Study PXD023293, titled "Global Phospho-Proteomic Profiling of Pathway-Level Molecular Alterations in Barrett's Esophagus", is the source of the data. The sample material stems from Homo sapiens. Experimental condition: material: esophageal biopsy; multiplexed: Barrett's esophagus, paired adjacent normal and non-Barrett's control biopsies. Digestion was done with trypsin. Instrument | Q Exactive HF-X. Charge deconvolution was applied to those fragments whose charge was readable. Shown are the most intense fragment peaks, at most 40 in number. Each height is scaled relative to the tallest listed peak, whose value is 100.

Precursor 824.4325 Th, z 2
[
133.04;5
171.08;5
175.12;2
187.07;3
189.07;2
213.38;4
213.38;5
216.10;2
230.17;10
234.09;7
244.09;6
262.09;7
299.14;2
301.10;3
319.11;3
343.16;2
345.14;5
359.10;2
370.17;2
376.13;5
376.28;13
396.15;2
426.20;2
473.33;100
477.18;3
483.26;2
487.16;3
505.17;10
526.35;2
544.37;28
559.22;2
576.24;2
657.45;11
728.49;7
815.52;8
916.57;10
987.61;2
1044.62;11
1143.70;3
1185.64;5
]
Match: C[Carbamidomethyl]TGGEVGATSALAPK[TMT6plex]
Match probability: 0.99
Theoretical neutral mass: 1646.8501 Da
Precursor error: +0.2 ppm
Backbone bonds with an ion: 13 of 14
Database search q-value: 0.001
Order not fixed by the main ion series: C1-T2
Fragment matches: y1 +K[TMT6plex] at 376.28, y2 +P at 473.33, y3 +A at 544.37, y4 +L at 657.45, y5 +A at 728.49, y6 +S at 815.52, y7 +T at 916.57, y8 +A at 987.61, y9 +G at 1044.62, y10 +V at 1143.70, b2 +C[Carbamidomethyl]T at 262.09, b3 +G at 319.11, b4 +G at 376.13, b5 +E at 505.17, y3-H2O at 526.35, b3-H2O at 301.10, b5-H2O at 487.16, a1 at 133.04, a2 at 234.09, a5 at 477.18, internal-GE at 187.07, internal-TGG at 216.10, internal-GGE at 244.09, internal-GGEV at 343.16, internal-TGGE at 345.14, cleaved tag at 230.17